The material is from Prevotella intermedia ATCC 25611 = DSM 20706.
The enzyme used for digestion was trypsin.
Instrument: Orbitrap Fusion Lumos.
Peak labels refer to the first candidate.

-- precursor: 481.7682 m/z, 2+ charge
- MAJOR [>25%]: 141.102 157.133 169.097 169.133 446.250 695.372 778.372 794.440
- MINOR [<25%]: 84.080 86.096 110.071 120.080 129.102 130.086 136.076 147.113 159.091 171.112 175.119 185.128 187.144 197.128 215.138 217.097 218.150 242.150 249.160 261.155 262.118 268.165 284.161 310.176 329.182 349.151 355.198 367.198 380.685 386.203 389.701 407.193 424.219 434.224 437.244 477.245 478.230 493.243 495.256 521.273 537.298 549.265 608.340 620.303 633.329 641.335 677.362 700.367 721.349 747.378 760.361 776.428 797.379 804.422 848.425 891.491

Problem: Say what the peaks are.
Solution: 147.113: y1 +K | 310.176: y2 +Y | 367.198: y3 +G | 495.256: y4 +Q | 608.340: y5 +L | 695.372: y6 +S | 794.440: y7 +V | 891.491: y8 +P | 446.250: y8^2 | 169.097: b2 +AP | 268.165: b3 +V | 355.198: b4 +S | 129.102: y1-H2O | 130.086: y1-NH3 | 477.245: y4-H2O | 478.230: y4-NH3 | 677.362: y6-H2O | 776.428: y7-H2O | 437.244: y8-H2O^2 | 141.102: a2 | 169.133: PV-CO internal | 197.128: PV internal | 242.150: LQ internal | 284.161: PVS internal | 329.182: SLQ internal | 349.151: QGY internal | 386.203: SLQG internal | 84.080: immonium K-NH3 | 86.096: immonium L/I | 136.076: immonium Y

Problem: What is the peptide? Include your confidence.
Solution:
  APVSLQGYK (confidence 0.99)

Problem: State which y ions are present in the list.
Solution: y1, y2, y3, y4, y5, y6, y7 and y8.

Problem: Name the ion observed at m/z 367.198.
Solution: The ion y3 gives the peak at m/z 367.198; it corresponds to the last 3 residues (GYK), charge 1+.

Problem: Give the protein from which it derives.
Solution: Dipeptidyl-peptidase (CTM59_08010, A0A2M8TJI1), residues 251 to 259 (shared; other genes: 14).